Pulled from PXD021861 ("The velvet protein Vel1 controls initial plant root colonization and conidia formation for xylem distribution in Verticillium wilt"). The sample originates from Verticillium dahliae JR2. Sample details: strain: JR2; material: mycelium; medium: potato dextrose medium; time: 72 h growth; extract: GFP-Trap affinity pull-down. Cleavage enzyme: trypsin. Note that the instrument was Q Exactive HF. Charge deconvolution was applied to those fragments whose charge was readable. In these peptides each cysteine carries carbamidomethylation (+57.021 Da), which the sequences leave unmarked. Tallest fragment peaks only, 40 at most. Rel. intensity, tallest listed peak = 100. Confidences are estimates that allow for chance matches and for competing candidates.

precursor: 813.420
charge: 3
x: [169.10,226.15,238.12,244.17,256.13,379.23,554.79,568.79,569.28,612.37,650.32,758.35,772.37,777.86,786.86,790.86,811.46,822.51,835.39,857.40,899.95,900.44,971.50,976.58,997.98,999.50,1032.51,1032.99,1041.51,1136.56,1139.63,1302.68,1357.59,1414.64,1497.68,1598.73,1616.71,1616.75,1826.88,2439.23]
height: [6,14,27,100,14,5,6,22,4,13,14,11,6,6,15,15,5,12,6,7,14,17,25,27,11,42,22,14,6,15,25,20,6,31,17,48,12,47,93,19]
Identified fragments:
mz,ion
244.17,y2 +PK
612.37,y6
822.51,y8 +PL
1139.63,y11 +DTT
1302.68,y12 +Y
772.37,b6
900.44,b7 +Q
999.50,b8 +V
1136.56,b9 +H
568.79,b9++
650.32,b10++ +Y
1414.64,b11 +D
758.35,b12++ +T
1616.75,b13 +T
857.40,b14++ +P
1826.88,b15 +L
997.98,b17++ +PA
1041.51,b18++ +S
226.15,y2-H2O
1497.68,b12-H2O
1598.73,b13-H2O
1032.51,b18-H2O++
1032.99,b18-NH3++
971.50,a8
169.10,internal-PA
238.12,internal-PAS-H2O
256.13,internal-PAS
379.23,internal-PLPA
Likeliest peptide: RPQFNEQVHYDTTPLPASIPK
Conf.: near certain
Competing matches: none
PTMs: none
Molecular formula: C110H168N30O33
Share of listed intensity explained: 84%
Cleavages seen: 13 of 20
Protein's organism: Verticillium dahliae
Measured neutral mass: 2437.238 Da
Residues the ladder does not order: R1-E6, P16-A17, P20-K21